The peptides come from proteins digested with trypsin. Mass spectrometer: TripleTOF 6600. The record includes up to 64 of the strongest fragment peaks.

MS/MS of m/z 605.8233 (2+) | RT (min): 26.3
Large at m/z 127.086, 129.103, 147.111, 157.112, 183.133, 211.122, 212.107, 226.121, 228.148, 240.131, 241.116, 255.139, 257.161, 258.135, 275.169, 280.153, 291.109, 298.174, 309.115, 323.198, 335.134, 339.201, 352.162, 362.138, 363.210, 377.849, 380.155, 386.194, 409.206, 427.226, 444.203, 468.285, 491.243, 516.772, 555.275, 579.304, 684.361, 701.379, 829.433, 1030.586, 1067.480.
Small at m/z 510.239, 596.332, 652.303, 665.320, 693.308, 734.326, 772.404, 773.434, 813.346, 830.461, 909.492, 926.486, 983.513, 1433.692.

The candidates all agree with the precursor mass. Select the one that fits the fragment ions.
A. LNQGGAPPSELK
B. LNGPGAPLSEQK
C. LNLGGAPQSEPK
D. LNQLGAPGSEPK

B. Match counts for b and y ions: 2 for A, 7 for B, 2 for C and 2 for D.

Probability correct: 0.99
Identified fragments: 147.111 -> y1, 257.161 -> a3, 275.169 -> y2, 298.174 -> internal PLS, 339.201 -> internal GAPL, 491.243 -> y4, 555.275 -> internal PLSEQ, 684.361 -> y6-NH3, 701.379 -> y6, 772.404 -> y7, 829.433 -> y8, 926.486 -> y9, 983.513 -> y10